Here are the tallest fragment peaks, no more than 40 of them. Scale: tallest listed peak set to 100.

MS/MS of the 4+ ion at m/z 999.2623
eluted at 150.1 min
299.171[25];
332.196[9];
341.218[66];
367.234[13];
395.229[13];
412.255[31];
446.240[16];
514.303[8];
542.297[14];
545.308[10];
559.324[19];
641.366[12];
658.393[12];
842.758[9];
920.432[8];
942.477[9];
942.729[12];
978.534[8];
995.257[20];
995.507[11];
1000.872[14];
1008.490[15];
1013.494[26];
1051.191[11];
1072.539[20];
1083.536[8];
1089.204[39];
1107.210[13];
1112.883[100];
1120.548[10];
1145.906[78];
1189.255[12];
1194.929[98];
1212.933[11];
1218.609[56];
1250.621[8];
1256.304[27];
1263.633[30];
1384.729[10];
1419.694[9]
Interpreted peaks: 299.171 -> internal NLA, 332.196 -> internal LAF, 341.218 -> b3+, 395.229 -> b4-NH3+, 412.255 -> b4+, 446.240 -> internal NLAF, 542.297 -> b5-NH3+, 559.324 -> b5+, 641.366 -> b6-NH3+, 658.393 -> b6+, 842.758 -> y22+++, 920.432 -> y7+, 942.477 -> y33++++, 942.729 -> y33++++ M+1, 1008.490 -> y17++, 1013.494 -> y26+++, 1051.191 -> y27+++, 1072.539 -> y18++, 1089.204 -> y28+++, 1112.883 -> y29+++, 1120.548 -> y9+, 1145.906 -> y30+++, 1194.929 -> y31+++, 1218.609 -> y32+++, 1256.304 -> y33+++, 1263.633 -> y22++, 1419.694 -> y12+
Call: LNLAFVANLFNNHPGLDKPEQIEGLESIEETREEK 90%
Modified residues: none
Chemical formula: C176H277N47O59
Mass error: +2.0 ppm
Backbone bonds with an ion: 14 of 34
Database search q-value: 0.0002
Measured neutral mass: 3993.020 Da
Residues the ladder does not order: L1-N2, F10-H13, P14-D17, P19-E23, G24-E26, S27-I28, E29-K35

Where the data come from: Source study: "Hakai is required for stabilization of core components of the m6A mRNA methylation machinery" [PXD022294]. Species: Drosophila melanogaster. Sample conditions: strain: S2R+; material: cells; silac mix: Hakai knockdown (heavy) vs lacZ control knockdown (light), forward. Digest: trypsin. Spectra from Q Exactive Plus, fragmentation method HCD.